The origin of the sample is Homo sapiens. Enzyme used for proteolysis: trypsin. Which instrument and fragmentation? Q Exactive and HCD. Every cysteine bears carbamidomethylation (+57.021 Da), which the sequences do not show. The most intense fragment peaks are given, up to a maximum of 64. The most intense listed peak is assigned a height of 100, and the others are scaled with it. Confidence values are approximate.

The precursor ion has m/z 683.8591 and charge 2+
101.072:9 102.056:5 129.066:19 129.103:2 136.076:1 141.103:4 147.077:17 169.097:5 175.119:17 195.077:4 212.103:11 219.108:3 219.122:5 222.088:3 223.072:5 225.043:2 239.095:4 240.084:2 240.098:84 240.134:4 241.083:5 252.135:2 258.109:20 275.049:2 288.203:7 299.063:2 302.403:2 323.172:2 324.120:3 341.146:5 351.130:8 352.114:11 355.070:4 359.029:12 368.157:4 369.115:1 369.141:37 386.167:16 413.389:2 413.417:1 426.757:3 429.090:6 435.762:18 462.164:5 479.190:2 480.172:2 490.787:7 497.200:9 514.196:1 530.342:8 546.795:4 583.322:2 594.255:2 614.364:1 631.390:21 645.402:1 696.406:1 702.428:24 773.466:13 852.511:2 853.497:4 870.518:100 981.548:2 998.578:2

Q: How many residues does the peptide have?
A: It has 11 residues.

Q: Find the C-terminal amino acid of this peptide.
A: R, that is, arginine.

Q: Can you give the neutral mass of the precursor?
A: With 1.00728 as the proton mass, (m/z − 1.00728) × 2 = 1365.704 Da.

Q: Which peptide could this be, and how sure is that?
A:
1. [Gln->pyro-Glu]-QQEQPAATK[GG]IR	99%

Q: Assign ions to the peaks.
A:
- imm Q, 101.072
- imm E, 102.056
- int PA-CO, 141.103
- int PA, 169.097
- y1+, 175.119
- a2+, 212.103
- b2-H2O+, 222.088
- b2-NH3+, 223.072
- b2+, 240.098
- int PAA, 240.134
- int QE, 258.109
- y2+, 288.203
- a3+, 341.146
- b3-H2O+, 351.130
- b3-NH3+, 352.114
- int QEQ-H2O, 368.157
- b3+, 369.141
- int QEQ, 386.167
- y7-H2O++, 426.757
- y7++, 435.762
- b4-H2O+, 479.190
- b4-NH3+, 480.172
- y8-H2O++, 490.787
- b4+, 497.200
- y3+, 530.342
- int PAATK[GG], 583.322
- b5+, 594.255
- y4-NH3+, 614.364
- y4+, 631.390
- int PAATK[GG]I, 696.406
- y5+, 702.428
- y6+, 773.466
- y7-H2O+, 852.511
- y7-NH3+, 853.497
- y7+, 870.518
- y8-NH3+, 981.548
- y8+, 998.578

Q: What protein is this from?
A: Replication factor C subunit 5 (RFC5, P40937), residues 8 to 18.

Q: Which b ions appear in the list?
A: b2, b3, b4 and b5.

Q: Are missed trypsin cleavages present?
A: No, none.